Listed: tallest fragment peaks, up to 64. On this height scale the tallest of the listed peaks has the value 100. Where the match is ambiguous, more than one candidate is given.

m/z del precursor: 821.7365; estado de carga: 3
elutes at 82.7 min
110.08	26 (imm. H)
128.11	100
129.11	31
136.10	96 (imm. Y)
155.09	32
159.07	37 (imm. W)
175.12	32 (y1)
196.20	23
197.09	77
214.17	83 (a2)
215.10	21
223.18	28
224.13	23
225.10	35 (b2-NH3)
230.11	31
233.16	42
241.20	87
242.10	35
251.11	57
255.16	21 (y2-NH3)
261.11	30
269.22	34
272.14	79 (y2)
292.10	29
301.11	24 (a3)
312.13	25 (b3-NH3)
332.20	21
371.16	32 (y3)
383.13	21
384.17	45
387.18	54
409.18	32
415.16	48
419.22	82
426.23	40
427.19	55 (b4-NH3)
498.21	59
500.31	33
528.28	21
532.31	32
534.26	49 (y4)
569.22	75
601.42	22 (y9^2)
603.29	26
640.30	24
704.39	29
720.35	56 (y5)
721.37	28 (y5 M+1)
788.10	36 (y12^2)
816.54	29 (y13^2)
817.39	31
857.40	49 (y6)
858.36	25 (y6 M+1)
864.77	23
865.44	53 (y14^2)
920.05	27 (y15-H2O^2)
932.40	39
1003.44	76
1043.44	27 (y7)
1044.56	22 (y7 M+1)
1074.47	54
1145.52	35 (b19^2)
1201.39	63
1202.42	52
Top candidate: QLSDYQPGPYIGTWHWYVPR [firm]
Elemental formula: C118H159N29O30
Calculated monoisotopic mass: 2462.1808 Da
Mass error: +2.8 ppm
Explained intensity: 38%
Backbone bonds with an ion: 11 of 19
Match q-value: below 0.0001
Precursor neutral mass: 2462.188 Da

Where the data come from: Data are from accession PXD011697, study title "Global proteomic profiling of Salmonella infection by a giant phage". The sample was prepared from Salmonella phage SPN3US. Recorded for this sample: material: cells; medium: M9CA medium with glucose. Proteins were proteolysed with trypsin. The experiment used Orbitrap Fusion Lumos as its mass spectrometer. MS2 resolution: low (0.5 m/z tolerance).